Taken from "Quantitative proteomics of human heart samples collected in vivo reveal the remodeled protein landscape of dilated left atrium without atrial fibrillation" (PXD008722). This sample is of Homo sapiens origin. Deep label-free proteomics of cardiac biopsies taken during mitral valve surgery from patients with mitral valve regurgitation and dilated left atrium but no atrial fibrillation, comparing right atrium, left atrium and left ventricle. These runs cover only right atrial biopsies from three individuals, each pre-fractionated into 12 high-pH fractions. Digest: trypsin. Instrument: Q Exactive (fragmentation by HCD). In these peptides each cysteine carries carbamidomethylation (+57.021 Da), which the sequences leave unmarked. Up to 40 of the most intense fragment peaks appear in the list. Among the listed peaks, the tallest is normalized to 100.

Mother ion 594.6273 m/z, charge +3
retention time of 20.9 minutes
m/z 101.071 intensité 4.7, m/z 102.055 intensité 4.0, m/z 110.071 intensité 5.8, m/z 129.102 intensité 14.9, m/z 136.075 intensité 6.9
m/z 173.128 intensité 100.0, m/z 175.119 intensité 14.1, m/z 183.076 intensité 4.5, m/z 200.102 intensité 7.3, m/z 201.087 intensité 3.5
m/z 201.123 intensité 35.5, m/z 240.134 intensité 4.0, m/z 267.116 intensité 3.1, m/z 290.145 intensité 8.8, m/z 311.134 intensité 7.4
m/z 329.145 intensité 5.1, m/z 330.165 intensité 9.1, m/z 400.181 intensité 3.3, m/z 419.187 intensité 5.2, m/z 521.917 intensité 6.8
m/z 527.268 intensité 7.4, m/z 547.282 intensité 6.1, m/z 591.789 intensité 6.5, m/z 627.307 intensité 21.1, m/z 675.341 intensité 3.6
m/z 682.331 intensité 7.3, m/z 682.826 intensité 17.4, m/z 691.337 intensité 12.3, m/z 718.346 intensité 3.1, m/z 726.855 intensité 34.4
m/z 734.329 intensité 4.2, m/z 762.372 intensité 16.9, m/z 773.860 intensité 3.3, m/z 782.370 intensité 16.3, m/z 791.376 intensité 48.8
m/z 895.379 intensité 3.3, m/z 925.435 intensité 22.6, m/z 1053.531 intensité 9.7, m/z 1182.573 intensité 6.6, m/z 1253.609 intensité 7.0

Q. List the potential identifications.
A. SLEAQAEKYSQKEDR (prob. 0.99)

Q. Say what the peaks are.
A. {"101.07": "imm. Q", "102.06": "imm. E", "136.08": "imm. Y", "173.13": "a2", "175.12": "y1", "183.08": "int. EA-H2O", "200.10": "int. AQ", "201.09": "int. EA", "201.12": "b2", "290.15": "y2", "311.13": "int. EAQ-H2O", "329.15": "int. EAQ", "330.17": "b3", "400.18": "int. EAQA", "419.19": "y3", "527.27": "y8²⁺", "547.28": "y4", "591.79": "y9²⁺", "627.31": "y10²⁺", "675.34": "y5", "682.33": "y11-H2O²⁺", "682.83": "y11-NH3²⁺", "691.34": "y11²⁺", "718.35": "y12-NH3²⁺", "726.86": "y12²⁺", "762.37": "y6", "782.37": "y13-H2O²⁺", "791.38": "y13²⁺", "925.44": "y7", "1053.53": "y8", "1182.57": "y9", "1253.61": "y10"}

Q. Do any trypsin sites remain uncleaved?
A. Count: 2. Location: after K8 and K12.

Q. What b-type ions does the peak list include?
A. b2 and b3.

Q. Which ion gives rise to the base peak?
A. That peak, m/z 173.128, is a2: the first 2 residues (SL), charge 1+, minus CO.

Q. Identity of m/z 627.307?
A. The m/z 627.307 peak is y10²⁺, meaning the last 10 residues (AEKYSQKEDR), charge 2+.